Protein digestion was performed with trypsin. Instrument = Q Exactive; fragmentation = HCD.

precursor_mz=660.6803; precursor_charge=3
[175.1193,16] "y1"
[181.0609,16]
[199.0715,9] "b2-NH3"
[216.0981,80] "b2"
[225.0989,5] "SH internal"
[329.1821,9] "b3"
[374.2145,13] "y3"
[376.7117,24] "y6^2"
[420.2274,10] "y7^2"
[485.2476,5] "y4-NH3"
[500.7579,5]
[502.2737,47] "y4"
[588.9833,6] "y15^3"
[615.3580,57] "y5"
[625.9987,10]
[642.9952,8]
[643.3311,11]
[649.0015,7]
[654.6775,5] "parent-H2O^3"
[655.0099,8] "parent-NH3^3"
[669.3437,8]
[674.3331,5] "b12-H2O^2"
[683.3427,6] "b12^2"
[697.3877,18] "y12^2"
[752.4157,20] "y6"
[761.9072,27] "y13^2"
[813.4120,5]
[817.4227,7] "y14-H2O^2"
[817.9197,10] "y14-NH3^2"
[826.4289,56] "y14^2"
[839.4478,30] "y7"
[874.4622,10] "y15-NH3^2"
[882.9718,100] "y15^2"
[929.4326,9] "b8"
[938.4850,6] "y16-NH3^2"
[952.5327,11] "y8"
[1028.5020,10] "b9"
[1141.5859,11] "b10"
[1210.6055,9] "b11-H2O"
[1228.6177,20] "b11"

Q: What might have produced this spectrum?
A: SQLEEGREVLSHLQAQR (99%)